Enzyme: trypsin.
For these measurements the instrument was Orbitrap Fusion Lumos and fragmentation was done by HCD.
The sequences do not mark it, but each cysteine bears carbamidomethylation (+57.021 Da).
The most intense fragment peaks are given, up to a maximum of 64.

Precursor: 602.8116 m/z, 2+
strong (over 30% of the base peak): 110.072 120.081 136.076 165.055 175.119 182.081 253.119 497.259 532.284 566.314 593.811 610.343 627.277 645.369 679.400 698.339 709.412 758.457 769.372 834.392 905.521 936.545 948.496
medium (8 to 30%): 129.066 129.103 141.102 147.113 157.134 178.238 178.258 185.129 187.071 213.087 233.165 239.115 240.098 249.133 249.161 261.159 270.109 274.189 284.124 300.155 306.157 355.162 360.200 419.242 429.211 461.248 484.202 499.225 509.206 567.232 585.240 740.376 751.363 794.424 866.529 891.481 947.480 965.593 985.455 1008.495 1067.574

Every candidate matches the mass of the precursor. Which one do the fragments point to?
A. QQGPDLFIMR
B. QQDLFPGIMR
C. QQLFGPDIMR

A, that is, QQGPDLFIMR.

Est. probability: 99%
Peaks accounted for:
mz,ion
175.119,y(1)
306.157,y(2)
419.242,y(3)
566.314,y(4)
679.400,y(5)
794.424,y(6)
891.481,y(7)
948.496,y(8)
239.115,b(2)-18
240.098,b(2)-17
509.206,b(5)-17
593.811,precursor-18^2+
270.109,internal-GPD
120.081,imm(F)
Likely interfering peptide: EGIFIIAATNR, charge 2, m/z 602.84; its peaks: b(2) 187.071, b(3) 300.155, y(4) 461.248, y(5) 532.284, y(6) 645.369, y(7) 758.457, y(8) 905.521